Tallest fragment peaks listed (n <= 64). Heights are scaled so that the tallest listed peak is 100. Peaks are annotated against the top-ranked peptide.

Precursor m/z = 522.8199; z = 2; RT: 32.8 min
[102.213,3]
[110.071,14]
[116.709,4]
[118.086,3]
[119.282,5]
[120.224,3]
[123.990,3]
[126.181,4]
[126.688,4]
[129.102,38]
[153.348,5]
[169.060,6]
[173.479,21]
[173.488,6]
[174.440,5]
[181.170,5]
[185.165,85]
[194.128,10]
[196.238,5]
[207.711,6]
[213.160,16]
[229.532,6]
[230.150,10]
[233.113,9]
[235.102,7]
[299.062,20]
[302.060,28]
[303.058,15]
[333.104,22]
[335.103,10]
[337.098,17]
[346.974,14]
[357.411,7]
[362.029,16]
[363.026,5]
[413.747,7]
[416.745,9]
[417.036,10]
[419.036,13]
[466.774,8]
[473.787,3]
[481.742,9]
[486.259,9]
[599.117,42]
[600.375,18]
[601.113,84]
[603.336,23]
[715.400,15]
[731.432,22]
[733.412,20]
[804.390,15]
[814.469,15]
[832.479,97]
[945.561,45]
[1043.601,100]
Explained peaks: y1 118.086; y2 233.113; y5 603.336; y6 731.432; y7 832.479; y7++ 416.745; y8 945.561; b2 213.160; y7-H2O 814.469; a2 185.165; internal KLED 486.259
Best hit: VITKKLEDV (secure)
Molecular formula: C47H85N11O15
Calculated monoisotopic mass: 1043.6227 Da
Matched intensity: 33%
Cleavages seen: 6 of 8
Neutral mass: 1043.625 Da
Order not shown by the fragments: K5-E7

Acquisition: Biological source: Homo sapiens. Experimental condition: run type: fraction series; strain: SK-N-MC expressing HLA-A*02:01; material: cells; health: Ewing sarcoma; treatment: untreated; extract: HLA class I peptides (bb7.2 immunoprecipitation); fraction: 3. Which protease was used? None; the peptides were measured undigested. Data acquired on Orbitrap Fusion.